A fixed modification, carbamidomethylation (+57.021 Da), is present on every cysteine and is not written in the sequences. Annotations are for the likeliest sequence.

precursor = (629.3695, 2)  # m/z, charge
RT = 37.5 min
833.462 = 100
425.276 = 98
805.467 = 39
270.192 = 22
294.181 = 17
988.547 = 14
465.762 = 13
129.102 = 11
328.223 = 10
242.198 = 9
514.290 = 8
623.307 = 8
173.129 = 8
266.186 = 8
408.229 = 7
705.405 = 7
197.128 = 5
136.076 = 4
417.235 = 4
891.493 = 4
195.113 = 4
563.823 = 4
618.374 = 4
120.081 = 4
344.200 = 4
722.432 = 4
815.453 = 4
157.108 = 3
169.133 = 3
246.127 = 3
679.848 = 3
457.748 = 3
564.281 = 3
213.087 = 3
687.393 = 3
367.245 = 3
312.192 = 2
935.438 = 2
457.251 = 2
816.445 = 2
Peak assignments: 328.22 -> y3 +PVL; 425.28 -> y4 +P; 891.49 -> y9; 988.55 -> y10 +P; 270.19 -> b2 +RI; 367.25 -> b3 +P; 618.37 -> b6 +PPG; 705.41 -> b7 +S; 833.46 -> b8 +Q; 417.24 -> b8++; 465.76 -> b9++ +P; 514.29 -> b10++ +P; 563.82 -> b11++ +V; 687.39 -> b7-H2O; 344.20 -> b7-H2O++; 815.45 -> b8-H2O; 408.23 -> b8-H2O++; 457.25 -> b9-NH3++; 242.20 -> a2; 805.47 -> a8; 169.13 -> internal PV-CO; 195.11 -> internal PP; 197.13 -> internal PV; 294.18 -> internal PPV; 564.28 -> internal PPPGSQ
Proposed peptide: RIPPPGSQPPVL
Posterior probability: 99%
Elemental formula: C58H96N16O15 | Monoisotopic mass: 1256.7241 Da | Precursor mass error: +0.3 ppm | Share of listed intensity explained: 85% | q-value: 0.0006 | Source protein: Protein PRRC2B (PRRC2B, Q5JSZ5) | Position in protein: 2111-2122 | Specificity: one end was not made by the enzyme | Stretches of unproven order: R1-I2, P4-G6

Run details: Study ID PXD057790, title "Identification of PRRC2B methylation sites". The sample originates from Homo sapiens. The study asks whether arginines in the RG-rich regions of the human RNA-binding protein PRRC2B are methylated. HA-tagged PRRC2B was immunoprecipitated from transfected HEK 293T cells, digested with chymotrypsin and analysed by LC-MS/MS to map methylated arginines. The enzyme used for digestion was chymotrypsin. Spectra from Q Exactive, fragmentation method HCD.